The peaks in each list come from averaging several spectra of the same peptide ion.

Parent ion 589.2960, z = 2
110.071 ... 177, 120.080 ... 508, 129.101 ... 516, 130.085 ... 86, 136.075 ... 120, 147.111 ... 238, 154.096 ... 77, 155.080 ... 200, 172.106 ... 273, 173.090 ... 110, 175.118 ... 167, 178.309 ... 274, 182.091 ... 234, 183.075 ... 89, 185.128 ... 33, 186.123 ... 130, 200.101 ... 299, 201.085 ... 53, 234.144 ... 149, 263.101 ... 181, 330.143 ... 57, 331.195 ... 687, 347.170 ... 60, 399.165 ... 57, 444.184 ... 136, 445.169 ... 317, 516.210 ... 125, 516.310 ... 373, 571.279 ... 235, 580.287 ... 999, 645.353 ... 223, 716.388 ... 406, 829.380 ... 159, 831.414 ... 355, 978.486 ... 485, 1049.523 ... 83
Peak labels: 147.11 (y1); 234.14 (y2); 331.20 (y3); 516.31 (y5); 645.35 (y6); 716.39 (y7); 831.41 (y8); 978.49 (y9); 1049.52 (y10); 200.10 (b2); 347.17 (b3); 129.10 (y1-H2O); 130.09 (y1-NH3); 182.09 (b2-H2O); 183.08 (b2-NH3); 330.14 (b3-NH3); 444.18 (b4-H2O); 445.17 (b4-NH3); 516.21 (b5-NH3); 829.38 (b8-H2O); 172.11 (a2); 580.29 (prec-H2O 2+); 173.09 (int AE-CO); 186.12 (int GK); 201.09 (int AE); 263.10 (int FD); 120.08 (immonium F)
Best hit: QAFDAEGKPSK
Estimated confidence: firm
Monoisotopic mass: 1176.5775 Da; Source protein: Glycine--tRNA ligase beta subunit (glyS, P00961); Protein's organism: Escherichia coli; Residues whose order the peaks leave open: G7-K8

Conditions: The sample was prepared from Escherichia coli. Acquired with HCD fragmentation.